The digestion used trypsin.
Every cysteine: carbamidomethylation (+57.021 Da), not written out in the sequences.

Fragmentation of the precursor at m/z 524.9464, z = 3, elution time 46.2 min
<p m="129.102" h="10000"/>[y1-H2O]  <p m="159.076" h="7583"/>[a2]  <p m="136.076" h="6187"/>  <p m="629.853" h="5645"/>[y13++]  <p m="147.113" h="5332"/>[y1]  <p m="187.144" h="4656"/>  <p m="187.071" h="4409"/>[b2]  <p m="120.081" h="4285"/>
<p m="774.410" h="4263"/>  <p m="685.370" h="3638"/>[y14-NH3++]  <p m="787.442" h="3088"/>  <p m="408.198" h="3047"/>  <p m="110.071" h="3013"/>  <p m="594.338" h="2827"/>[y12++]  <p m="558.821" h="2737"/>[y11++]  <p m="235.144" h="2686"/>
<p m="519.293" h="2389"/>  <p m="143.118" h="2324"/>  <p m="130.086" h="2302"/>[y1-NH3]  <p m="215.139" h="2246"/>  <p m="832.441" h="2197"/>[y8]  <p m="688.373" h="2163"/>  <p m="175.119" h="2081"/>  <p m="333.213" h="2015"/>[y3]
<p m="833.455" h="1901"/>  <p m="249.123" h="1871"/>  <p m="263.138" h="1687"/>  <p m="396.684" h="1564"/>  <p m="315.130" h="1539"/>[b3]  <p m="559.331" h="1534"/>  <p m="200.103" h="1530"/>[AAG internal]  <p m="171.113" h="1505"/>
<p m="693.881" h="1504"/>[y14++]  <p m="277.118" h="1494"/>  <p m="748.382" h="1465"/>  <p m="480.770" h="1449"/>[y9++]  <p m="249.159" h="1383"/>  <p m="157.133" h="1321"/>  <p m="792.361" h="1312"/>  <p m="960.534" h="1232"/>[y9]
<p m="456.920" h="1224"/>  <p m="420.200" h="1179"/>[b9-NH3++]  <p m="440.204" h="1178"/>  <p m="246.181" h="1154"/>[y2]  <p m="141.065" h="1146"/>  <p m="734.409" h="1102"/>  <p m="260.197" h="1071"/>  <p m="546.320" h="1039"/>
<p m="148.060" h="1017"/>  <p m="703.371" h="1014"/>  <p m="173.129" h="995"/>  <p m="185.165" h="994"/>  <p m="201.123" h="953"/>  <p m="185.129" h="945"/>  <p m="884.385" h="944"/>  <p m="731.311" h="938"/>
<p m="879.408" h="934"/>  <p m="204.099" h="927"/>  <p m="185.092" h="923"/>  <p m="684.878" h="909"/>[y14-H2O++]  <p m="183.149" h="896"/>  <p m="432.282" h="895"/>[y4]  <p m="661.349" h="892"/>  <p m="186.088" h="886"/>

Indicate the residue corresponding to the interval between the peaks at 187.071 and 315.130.
The separation is 128.059, consistent with glutamine (Q) at residue mass 128.059.

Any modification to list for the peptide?
Nope.

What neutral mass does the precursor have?
1571.817 Da, calculated as (m/z − 1.00728) × 3.

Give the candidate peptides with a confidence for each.
- DAQAAGVKDGDIVSVK	0.99